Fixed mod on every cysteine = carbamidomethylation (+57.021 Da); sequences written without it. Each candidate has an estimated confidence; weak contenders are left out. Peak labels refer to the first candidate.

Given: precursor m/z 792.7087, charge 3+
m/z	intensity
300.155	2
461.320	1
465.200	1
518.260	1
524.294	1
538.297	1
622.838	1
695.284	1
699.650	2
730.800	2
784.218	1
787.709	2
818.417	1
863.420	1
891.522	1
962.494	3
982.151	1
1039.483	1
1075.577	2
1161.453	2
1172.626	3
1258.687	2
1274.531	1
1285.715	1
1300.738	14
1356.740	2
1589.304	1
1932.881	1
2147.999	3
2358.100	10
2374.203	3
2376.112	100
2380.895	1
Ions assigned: 2147.999 [y20], 300.155 [b3], 518.260 [b5], 1161.453 [b11], 1274.531 [b12], 2376.112 [prec]
Likeliest peptide: EVAAFAQFGSDLDAATQQLLSR and a calcium ion in place of two protons (+37.947 Da), position not fixed by the fragments 0.40 or another sequence or form 0.60

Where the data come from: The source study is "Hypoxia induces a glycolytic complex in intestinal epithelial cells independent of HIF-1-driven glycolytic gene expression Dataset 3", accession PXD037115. Organism(s): Homo sapiens. Sample conditions: strain: Caco-2; material: cells. Digestion: trypsin. Instrument | Q Exactive. Fragment peaks have been charge-reduced to 1+ wherever their charge could be determined.